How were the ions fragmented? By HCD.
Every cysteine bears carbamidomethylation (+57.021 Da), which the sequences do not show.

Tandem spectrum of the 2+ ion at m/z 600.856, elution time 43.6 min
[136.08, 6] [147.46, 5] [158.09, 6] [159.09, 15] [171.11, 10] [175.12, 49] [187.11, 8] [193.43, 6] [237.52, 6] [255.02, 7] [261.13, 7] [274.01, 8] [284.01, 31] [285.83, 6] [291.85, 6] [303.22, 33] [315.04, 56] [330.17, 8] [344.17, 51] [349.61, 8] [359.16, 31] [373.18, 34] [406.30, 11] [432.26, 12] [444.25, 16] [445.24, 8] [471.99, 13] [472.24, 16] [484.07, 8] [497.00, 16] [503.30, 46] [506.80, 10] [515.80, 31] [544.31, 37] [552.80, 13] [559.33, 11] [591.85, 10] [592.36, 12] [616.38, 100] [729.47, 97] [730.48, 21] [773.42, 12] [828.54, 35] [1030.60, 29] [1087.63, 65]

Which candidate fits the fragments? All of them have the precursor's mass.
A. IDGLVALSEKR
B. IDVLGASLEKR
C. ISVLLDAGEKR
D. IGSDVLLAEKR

The answer is IGSDVLLAEKR, option D. Matched b and y ions by option: 5 for A, 5 for B, 5 for C and 14 for D.

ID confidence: near certain, 99%
Ion assignments:
158.09: y1-NH3+
171.11: b2+
175.12: y1+
303.22: y2+
359.16: internal GSDV
373.18: b4+
432.26: y3+
444.25: a5+
472.24: b5+
503.30: y4+
506.80: y9-H2O++
515.80: y9++
544.31: y10++
591.85: precursor-H2O++
616.38: y5+
729.47: y6+
828.54: y7+
1030.60: y9+
1087.63: y10+